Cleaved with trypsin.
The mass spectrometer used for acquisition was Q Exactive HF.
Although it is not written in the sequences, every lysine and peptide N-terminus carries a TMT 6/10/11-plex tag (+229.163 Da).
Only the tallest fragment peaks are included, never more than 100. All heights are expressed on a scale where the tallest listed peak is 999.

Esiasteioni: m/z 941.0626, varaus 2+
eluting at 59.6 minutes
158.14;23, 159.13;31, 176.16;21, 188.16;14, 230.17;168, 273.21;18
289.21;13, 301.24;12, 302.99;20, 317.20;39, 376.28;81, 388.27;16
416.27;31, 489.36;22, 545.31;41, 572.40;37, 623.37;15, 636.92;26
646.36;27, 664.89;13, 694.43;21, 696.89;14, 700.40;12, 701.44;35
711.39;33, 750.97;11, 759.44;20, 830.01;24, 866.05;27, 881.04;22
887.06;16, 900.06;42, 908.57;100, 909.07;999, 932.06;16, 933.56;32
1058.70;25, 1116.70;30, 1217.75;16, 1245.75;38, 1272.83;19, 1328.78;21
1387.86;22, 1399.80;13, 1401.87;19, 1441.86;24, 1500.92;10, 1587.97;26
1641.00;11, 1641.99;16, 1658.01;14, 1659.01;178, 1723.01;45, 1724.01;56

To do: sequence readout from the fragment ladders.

Precursor record: m/z 941.0626 | charge 2+ | neutral mass 1880.111 Da.

b series, reading in from the N-terminus, initial value a proton (1.007):
b1 317.20: +316.19 = S with the terminal +229.16
b2 416.27: +99.07 = V
b3 545.31: +129.04 = E
b4 646.36: +101.05 = T
b5 759.44: +113.08 = L/I
b6 1116.70: +357.26 = K(+229.16)
b7 1245.75: +129.05 = E
How far from the last b ion to MH+ minus water? 617.36 = a gap (residues unknown)

Putting the steps together: SVETLKE<617.36>. This is not a full sequence. L is written for L/I.

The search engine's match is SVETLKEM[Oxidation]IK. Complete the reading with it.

The gap of 617.36 is M[Oxidation]IK[TMT6plex], calculated 617.377.
Total: 1880.126 Da calculated, 1880.111 Da from the precursor.

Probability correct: 99%
What each peak is:
* 376.28 = y1
* 489.36 = y2
* 317.20 = b1
* 416.27 = b2
* 545.31 = b3
* 646.36 = b4
* 759.44 = b5
* 1116.70 = b6
* 1245.75 = b7
* 623.37 = b7++
* 696.89 = b8++
* 572.40 = y3-CH4SO
* 701.44 = y4-CH4SO
* 1058.70 = y5-CH4SO
* 1272.83 = y7-CH4SO
* 1401.87 = y8-CH4SO
* 1328.78 = b8-CH4SO
* 1441.86 = b9-CH4SO
* 289.21 = a1
* 388.27 = a2
* 1217.75 = a7
* 909.07 = prec-CH4SO++
* 932.06 = prec-H2O++
* 230.17 = intact tag